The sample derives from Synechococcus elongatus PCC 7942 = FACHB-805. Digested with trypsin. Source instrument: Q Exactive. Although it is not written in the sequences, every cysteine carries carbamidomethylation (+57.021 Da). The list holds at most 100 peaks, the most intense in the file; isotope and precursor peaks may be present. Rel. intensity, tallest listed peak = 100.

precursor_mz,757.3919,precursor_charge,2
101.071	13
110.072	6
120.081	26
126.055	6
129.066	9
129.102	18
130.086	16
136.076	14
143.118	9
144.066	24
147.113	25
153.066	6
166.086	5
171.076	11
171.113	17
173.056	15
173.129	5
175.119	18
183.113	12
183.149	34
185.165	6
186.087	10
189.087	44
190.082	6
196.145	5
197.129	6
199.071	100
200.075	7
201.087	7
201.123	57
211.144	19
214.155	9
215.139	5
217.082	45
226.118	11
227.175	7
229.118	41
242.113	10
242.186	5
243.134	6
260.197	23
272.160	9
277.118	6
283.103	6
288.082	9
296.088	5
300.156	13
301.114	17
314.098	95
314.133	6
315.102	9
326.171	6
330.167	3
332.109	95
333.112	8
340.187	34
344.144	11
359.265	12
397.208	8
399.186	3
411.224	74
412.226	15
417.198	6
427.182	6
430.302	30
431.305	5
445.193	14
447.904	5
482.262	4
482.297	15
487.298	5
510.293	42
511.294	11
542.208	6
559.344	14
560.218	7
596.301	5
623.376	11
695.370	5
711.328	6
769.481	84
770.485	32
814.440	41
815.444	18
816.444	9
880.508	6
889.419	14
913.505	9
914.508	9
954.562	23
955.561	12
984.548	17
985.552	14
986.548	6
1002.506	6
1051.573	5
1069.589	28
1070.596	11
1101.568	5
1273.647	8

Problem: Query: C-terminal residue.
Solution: Residue: lysine (K).

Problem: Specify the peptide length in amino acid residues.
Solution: Residues: 14.

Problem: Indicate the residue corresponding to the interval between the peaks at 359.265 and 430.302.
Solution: The step is 71.037; alanine (A) has residue mass 71.037 and matches it.

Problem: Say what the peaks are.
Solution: b(2)-H2O 199.071, b(3)-H2O 314.098, b(3) 332.109, y(7) 769.481, PIEA internal 411.224, DL-CO internal 201.123, b(2) 217.082, a(2) 189.087, PIEAV internal 510.293, DL internal 229.118, PI-CO internal 183.149, PIE internal 340.187, y(7) iso1 770.485, y(4) 430.302, y(10) 1069.589, y(1) 147.113, y(2) 260.197, y(9) 954.562, PI internal 211.144, y(1)-H2O 129.102, DGQ internal 301.114, AV internal 171.113, y(1)-NH3 130.086, PIEA internal iso1 412.226, DG internal 173.056, y(5) 559.344, b(4) 445.193, EAV internal 300.156, Q immonium 101.071, y(3) 359.265, y(9) iso1 955.561, PIEAV internal iso1 511.294, y(10) iso1 1070.596, DLD internal 344.144, QP internal 226.118, PIEAVI internal 623.376, GQ internal 186.087, AV-CO internal 143.118, b(3)-H2O iso1 315.102, b(3) iso1 333.112, EA internal 201.087, b(2)-H2O iso1 200.075, b(5) 560.218, a(4) 417.198, y(8)-NH3 880.508, b(5)-H2O 542.208, IE internal 243.134, b(4)-H2O 427.182, y(2)-H2O 242.186, IE-CO internal 215.139, y(4) iso1 431.305, y(10)-H2O 1051.573, TDL internal 330.167

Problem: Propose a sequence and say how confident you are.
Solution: DTDLDGQPIEAVIK, probability 0.99

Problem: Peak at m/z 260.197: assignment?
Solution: Peak at m/z 260.197, assigned y(2): the last 2 residues (IK), charge 1+.

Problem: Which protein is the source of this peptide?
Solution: Superoxide dismutase [Fe] (sodB, P18655), residues 45 to 58; it is shared, with other genes numbering 1.